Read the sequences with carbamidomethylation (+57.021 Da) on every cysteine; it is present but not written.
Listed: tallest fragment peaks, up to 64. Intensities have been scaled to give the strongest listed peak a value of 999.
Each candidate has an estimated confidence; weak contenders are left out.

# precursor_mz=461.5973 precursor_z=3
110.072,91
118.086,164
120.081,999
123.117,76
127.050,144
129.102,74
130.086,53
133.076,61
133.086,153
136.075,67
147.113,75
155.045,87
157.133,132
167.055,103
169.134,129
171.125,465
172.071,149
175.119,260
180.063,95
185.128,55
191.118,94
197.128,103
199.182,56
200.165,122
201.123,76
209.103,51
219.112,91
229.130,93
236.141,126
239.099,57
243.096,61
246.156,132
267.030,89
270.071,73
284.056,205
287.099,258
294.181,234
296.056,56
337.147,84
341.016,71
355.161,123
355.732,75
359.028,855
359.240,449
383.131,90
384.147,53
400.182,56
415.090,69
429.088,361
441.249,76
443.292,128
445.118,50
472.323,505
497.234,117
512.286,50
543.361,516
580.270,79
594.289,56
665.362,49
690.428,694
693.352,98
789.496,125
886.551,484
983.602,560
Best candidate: GNDIPPVFAIIAR, probability 0.50 / GNDLPPVFAIIAR, probability 0.50
Precursor neutral mass: 1381.770 Da
Fragment annotation (first sequence): 175.119 (y1+), 246.156 (y2+), 359.240 (y3+), 472.323 (y4+), 543.361 (y5+), 690.428 (y6+), 789.496 (y7+), 886.551 (y8+), 983.602 (y9+), 172.071 (b2+), 287.099 (b3+), 400.182 (b4+), 497.234 (b5+), 594.289 (b6+), 693.352 (b7+), 229.130 (y2-NH3+), 155.045 (b2-NH3+), 270.071 (b3-NH3+), 665.362 (a7+), 157.133 (int(AI-CO)), 169.134 (int(PV-CO)), 185.128 (int(AI)), 191.118 (int(FA-CO)), 197.128 (int(PV)), 219.112 (int(FA)), 294.181 (int(PPV)), 441.249 (int(PPVF)), 512.286 (int(PPVFA)), 120.081 (imm F)

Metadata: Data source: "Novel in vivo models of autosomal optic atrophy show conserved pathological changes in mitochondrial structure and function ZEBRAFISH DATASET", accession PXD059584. The sample under study is from Danio rerio. Sample conditions: material: larval heads. Digested with trypsin. MS instrument: Q Exactive. These are deconvoluted peaks, so an ion of higher charge, the precursor included, can appear at its 1+ m/z.